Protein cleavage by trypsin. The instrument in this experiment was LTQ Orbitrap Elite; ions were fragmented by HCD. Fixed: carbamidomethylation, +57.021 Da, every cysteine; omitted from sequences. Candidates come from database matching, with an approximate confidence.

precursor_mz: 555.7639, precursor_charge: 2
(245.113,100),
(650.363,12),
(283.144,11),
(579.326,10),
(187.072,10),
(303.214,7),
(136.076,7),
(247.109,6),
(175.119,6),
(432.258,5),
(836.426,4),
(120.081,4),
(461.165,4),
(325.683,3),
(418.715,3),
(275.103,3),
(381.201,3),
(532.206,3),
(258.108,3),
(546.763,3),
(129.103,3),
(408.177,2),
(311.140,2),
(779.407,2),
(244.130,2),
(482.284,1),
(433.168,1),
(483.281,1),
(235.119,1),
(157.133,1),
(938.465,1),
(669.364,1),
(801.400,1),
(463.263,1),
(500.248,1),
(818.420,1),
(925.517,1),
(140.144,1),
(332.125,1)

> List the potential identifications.
[-17.0265]-QYGEAFEKR (high)

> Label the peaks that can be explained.
- 120.081: imm. F
- 136.076: imm. Y
- 175.119: y1
- 247.109: a2
- 258.108: int(GEA)
- 275.103: b2
- 303.214: y2
- 325.683: y5++
- 332.125: b3
- 381.201: y6-H2O++
- 418.715: y7++
- 432.258: y3
- 461.165: b4
- 500.248: y8++
- 532.206: b5
- 546.763: precursor-H2O++
- 579.326: y4
- 650.363: y5
- 779.407: y6
- 818.420: y7-H2O
- 836.426: y7

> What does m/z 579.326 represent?
The ion at m/z 579.326 is y4, corresponding to the last 4 residues (FEKR), charge 1+.